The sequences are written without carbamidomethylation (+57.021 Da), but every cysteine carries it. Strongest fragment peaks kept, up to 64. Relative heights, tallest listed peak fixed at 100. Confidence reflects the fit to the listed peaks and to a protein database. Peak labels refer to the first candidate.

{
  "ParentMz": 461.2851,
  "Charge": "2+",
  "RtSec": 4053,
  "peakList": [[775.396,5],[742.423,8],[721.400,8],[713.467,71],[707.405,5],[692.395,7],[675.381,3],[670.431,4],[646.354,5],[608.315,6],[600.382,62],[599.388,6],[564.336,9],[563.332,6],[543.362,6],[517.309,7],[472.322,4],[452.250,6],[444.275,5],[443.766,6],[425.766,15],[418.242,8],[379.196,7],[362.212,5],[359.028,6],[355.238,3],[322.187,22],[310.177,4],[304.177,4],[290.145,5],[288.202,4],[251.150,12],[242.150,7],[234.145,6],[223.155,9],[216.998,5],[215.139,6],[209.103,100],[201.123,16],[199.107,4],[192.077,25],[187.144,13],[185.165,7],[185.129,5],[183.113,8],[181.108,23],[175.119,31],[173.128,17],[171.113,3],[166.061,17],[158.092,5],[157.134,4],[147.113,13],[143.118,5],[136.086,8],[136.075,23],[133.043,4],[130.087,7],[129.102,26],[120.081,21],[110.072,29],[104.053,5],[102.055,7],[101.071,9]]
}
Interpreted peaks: Imm-H = 110.072 | int(LG-CO) = 143.118 | int(AL-CO) = 157.134 | y1-NH3+ = 158.092 | int(LG) = 171.113 | y1+ = 175.119 | a2+ = 181.108 | int(AL) = 185.129 | b2+ = 209.103 | int(HL-CO) = 223.155 | int(LGA) = 242.150 | int(HL) = 251.150 | b3-H2O+ = 304.177 | b3+ = 322.187 | y8++ = 425.766 | y4+ = 472.322 | y5+ = 543.362 | b6+ = 563.332 | y6+ = 600.382 | y7+ = 713.467
Interpretation: AHLGALLAR [99%]
Mods: none
Precursor error: +0.1 ppm
Cleavages seen: 7 of 8
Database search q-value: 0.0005
Source protein: Cholecystokinin (CCK, P06307)
Observed mass: 920.556 Da
Another precursor seems to contribute: LTGIKHELQANCYEEVKDR (5+, m/z 461.44): b2+ = 215.139 | y2+ = 290.145 | y3+ = 418.242 | y4+ = 517.309 | y5+ = 646.354 | y6+ = 775.396

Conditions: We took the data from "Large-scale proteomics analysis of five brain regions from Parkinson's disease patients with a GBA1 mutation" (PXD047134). The specimen is from Homo sapiens. Conditions of this sample: material: brain tissue; clinical group: idiopathic Parkinson's disease. The protein sample was treated with trypsin for digestion. Note that the data were acquired on Q Exactive HF with HCD fragmentation.